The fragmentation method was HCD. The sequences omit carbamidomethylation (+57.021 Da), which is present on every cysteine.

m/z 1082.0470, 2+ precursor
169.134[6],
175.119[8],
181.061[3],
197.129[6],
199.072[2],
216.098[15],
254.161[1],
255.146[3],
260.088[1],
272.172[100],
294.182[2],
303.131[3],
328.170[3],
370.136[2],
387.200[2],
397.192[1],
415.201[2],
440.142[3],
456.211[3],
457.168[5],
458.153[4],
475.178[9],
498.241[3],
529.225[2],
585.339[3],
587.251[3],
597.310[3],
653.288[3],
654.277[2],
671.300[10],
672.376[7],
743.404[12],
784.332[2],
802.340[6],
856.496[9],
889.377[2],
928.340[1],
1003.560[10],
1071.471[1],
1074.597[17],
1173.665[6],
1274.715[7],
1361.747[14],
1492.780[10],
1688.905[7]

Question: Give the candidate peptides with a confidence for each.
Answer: SQSGN[+0.9840]PVMSTVAFLASVVDPR (confidence 0.99)

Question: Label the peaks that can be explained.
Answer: internal-PV-CO 169.134, y1+ 175.119, internal-PV 197.129, b2-NH3+ 199.072, b2+ 216.098, y2-H2O+ 254.161, y2-NH3+ 255.146, internal-SGN[+0.9840] 260.088, y2+ 272.172, b3+ 303.131, internal-PVM 328.170, y3+ 387.200, internal-PVMS 415.201, b5-H2O+ 457.168, b5-NH3+ 458.153, b5+ 475.178, y5+ 585.339, b7-H2O+ 653.288, b7-NH3+ 654.277, b7+ 671.300, y6+ 672.376, y7+ 743.404, b8-H2O+ 784.332, b8+ 802.340, y8+ 856.496, b9+ 889.377, y9+ 1003.560, b11-H2O+ 1071.471, y10+ 1074.597, y11+ 1173.665, y12+ 1274.715, y13+ 1361.747, y14+ 1492.780, y16+ 1688.905

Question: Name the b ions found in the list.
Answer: b2, b3, b5, b7, b8 and b9.

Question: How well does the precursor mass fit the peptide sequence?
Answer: The theoretical value, m/z 1082.0412, yields a relative error of +5.4 ppm.